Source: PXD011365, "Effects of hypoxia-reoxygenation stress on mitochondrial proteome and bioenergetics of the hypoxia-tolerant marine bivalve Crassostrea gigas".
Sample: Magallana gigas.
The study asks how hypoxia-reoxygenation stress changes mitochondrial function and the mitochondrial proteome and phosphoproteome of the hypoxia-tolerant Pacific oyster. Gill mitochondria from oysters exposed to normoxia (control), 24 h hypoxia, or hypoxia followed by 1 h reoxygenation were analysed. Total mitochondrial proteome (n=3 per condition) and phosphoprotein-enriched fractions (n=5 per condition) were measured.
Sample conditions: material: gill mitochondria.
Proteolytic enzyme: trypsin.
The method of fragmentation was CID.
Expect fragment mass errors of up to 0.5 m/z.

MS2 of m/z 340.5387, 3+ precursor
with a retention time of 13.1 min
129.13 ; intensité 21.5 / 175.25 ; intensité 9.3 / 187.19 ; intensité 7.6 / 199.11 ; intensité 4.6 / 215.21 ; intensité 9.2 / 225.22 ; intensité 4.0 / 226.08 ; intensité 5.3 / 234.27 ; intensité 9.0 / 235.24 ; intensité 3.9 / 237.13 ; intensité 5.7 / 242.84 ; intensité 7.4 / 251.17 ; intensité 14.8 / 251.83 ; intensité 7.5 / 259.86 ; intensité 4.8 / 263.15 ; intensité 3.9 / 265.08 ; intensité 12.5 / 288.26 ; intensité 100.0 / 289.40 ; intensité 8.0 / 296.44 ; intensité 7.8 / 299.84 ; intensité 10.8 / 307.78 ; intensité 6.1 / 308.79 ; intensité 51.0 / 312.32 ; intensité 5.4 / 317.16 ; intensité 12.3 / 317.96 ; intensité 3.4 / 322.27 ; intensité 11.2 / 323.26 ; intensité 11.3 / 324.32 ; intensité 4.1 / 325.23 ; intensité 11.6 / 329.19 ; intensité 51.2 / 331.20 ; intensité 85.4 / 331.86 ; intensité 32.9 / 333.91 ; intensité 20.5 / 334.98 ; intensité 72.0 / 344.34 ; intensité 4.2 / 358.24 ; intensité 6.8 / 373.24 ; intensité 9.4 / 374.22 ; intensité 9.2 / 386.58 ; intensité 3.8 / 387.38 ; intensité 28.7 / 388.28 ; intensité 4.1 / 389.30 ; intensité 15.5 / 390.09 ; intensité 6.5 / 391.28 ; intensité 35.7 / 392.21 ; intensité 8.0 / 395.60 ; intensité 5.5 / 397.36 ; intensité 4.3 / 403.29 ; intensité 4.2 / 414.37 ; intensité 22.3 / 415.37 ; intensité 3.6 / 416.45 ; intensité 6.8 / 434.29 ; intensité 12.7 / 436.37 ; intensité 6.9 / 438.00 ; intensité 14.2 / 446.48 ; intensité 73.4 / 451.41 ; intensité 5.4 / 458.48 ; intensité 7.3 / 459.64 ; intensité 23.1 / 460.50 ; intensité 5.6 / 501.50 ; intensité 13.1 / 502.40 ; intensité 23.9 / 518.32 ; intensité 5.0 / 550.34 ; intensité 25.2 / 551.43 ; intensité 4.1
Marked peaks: 175.25 y1 +R | 288.26 y2 +I | 387.38 y3 +V | 502.40 y4 +D | 389.30 y6++ +FK | 446.48 y7++ +N | 518.32 b4 | 317.16 b5++ +D | 373.24 b3-NH3 | 414.37 b7-H2O++ | 215.21 a2 | 334.98 parent-H2O+++ | 388.28 y3 isotope
Top hit: KNFKDVIR (high)
PTMs: none
Formula: C46H78N14O12
Calculated monoisotopic mass: 1018.5924 Da
Precursor mass error: +1.9 ppm
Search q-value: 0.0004
Residues the ladder does not order: F3-K4